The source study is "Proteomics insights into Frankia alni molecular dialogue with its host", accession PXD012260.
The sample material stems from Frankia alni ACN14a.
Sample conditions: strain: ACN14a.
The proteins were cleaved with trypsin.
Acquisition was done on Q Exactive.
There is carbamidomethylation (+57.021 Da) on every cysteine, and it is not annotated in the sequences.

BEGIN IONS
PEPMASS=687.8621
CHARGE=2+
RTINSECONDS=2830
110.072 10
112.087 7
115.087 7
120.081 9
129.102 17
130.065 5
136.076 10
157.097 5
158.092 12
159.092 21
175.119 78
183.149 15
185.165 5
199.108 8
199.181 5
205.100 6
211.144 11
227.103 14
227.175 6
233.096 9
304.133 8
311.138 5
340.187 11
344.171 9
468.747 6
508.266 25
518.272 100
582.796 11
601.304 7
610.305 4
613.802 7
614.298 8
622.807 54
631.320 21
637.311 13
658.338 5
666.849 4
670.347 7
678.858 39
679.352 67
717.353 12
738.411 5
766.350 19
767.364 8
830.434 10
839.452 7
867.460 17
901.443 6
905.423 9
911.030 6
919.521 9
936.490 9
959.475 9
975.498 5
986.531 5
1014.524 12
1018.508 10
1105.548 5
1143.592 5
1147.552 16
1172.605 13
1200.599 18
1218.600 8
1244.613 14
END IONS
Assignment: LPELREEFWR
Estimated confidence: 0.99
Molecular formula: C64H95N17O17; Precursor mass error: +0.3 ppm; Matched intensity: 73%; Bond coverage: 8 of 9; Neutral mass: 1373.710 Da; Order taken from the database: L4-R5
Marked peaks: imm R-NH3 at 112.087, imm F at 120.081, y1-NH3 at 158.092, imm W at 159.092, y1 at 175.119, a2 at 183.149, internal-PE-CO at 199.108, b2 at 211.144, internal-PE at 227.103, b3 at 340.187, y2-NH3 at 344.171, y3 at 508.266, y7²⁺ at 518.272, y8²⁺ at 582.796, y9-NH3²⁺ at 622.807, y9²⁺ at 631.320, y4 at 637.311, p-H2O²⁺ at 678.858, p-NH3²⁺ at 679.352, b6 at 738.411, y5 at 766.350, b7 at 867.460, y6-NH3 at 905.423, a8 at 986.531, b8 at 1014.524, y7-NH3 at 1018.508, y8-NH3 at 1147.552, a9 at 1172.605, b9 at 1200.599, y9-NH3 at 1244.613
Looks chimeric with: TMALELGEDQIR (2+), giving b2 at 233.096, b3 at 304.133, y6 at 717.353, y7 at 830.434, y8 at 959.475